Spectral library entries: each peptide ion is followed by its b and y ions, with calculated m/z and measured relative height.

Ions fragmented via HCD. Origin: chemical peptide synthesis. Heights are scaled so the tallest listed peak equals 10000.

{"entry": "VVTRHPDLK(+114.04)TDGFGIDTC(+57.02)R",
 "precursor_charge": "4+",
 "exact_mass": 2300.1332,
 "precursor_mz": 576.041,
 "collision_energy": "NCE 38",
 "ms2": {"175.119": [1801, "y1"], "199.144": [500, "b2"], "335.150": [800, "y2"], "403.219": [1100, "b7++"], "436.197": [4900, "y3"], "456.293": [2500, "b4"], "459.761": [300, "b8++"], "463.213": [200, "y8++"], "551.224": [10000, "y4"], "580.830": [300, "b9++"], "593.352": [3601, "b5"], "664.308": [1600, "y5"], "688.868": [400, "b11++"], "721.330": [5098, "y6"], "805.432": [2200, "b7"], "819.423": [400, "b14++"], "868.398": [400, "y7"], "918.516": [1200, "b8"], "925.420": [600, "y8"]}}

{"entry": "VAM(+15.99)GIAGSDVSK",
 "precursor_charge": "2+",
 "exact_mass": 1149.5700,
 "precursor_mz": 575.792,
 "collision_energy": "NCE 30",
 "ms2": {"147.113": [1100, "y1"], "171.113": [1801, "b2"], "234.145": [1500, "y2"], "318.148": [2600, "b3"], "333.213": [700, "y3"], "375.170": [1600, "b4"], "448.240": [400, "y4"], "488.254": [1000, "b5"], "490.740": [3101, "y10++"], "526.258": [1400, "y11++"], "535.272": [400, "y5"], "559.291": [500, "b6"], "592.294": [4299, "y6"], "663.331": [10000, "y7"], "776.415": [1700, "y8"], "833.436": [6699, "y9"], "980.472": [1801, "y10"], "1051.509": [700, "y11"]}}

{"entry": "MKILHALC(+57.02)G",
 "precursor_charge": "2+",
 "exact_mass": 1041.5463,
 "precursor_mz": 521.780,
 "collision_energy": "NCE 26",
 "ms2": {"236.070": [10000, "y2"], "260.143": [2600, "b2"], "347.707": [300, "b6++"], "349.154": [1000, "y3"], "373.227": [1700, "b3"], "392.213": [400, "y7++"], "404.249": [1000, "b7++"], "420.191": [800, "y4"], "456.260": [2300, "y8++"], "484.264": [5698, "b8++"], "486.311": [1200, "b4"], "557.250": [4299, "y5"], "623.370": [2500, "b5"], "670.334": [2500, "y6"], "694.407": [2400, "b6"], "783.418": [7402, "y7"], "807.491": [6001, "b7"], "911.513": [2200, "y8"]}}

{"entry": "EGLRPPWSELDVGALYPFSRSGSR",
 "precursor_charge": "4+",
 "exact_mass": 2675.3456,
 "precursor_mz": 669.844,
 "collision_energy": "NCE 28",
 "ms2": {"175.119": [200, "y1"], "300.155": [100, "b3"], "447.233": [600, "y8++"], "456.257": [900, "b4"], "462.240": [200, "b8++"], "526.762": [400, "b9++"], "528.765": [1200, "y9++"], "583.304": [400, "b10++"], "585.307": [1500, "y10++"], "620.825": [1600, "y11++"], "640.817": [800, "b11++"], "649.338": [10000, "y6"], "690.351": [300, "b12++"], "698.870": [2800, "y13++"], "718.862": [200, "b13++"], "741.039": [300, "y20+++"], "754.381": [200, "b14++"], "756.384": [4600, "y14++"], "793.073": [200, "y21+++"], "812.926": [1000, "y15++"], "836.441": [500, "b7"], "849.775": [200, "y23+++"], "877.447": [500, "y16++"], "893.459": [200, "y8"], "920.963": [500, "y17++"], "923.473": [300, "b8"], "1052.516": [1000, "b9"], "1165.600": [100, "b10"], "1280.627": [600, "b11"]}}

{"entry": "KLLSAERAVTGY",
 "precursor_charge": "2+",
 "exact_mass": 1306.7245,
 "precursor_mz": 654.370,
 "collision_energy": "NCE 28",
 "ms2": {"182.081": [1978, "y1"], "239.103": [1279, "y2"], "242.186": [2675, "b2"], "340.150": [1745, "y3"], "355.270": [2325, "b3"], "435.264": [349, "b8++"], "439.219": [233, "y4"], "442.302": [465, "b4"], "484.798": [2442, "b9++"], "510.256": [116, "y5"], "513.340": [581, "b5"], "533.780": [116, "y10++"], "535.322": [3373, "b10++"], "563.833": [1628, "b11++"], "642.382": [349, "b6"], "666.357": [931, "y6"], "795.400": [1279, "y7"], "798.483": [233, "b7"], "866.437": [2325, "y8"], "869.520": [349, "b8"], "953.469": [7325, "y9"], "968.589": [1745, "b9"], "1066.553": [10000, "y10"], "1069.636": [349, "b10"], "1126.658": [233, "b11"], "1179.637": [4534, "y11"]}}

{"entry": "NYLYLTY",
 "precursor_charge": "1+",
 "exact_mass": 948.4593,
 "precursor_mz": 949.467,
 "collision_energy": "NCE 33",
 "ms2": {"182.081": [300, "y1"], "278.114": [4700, "b2"], "283.129": [1100, "y2"], "391.198": [10000, "b3"], "554.261": [1000, "b4"], "667.345": [100, "b5"], "768.393": [100, "b6"]}}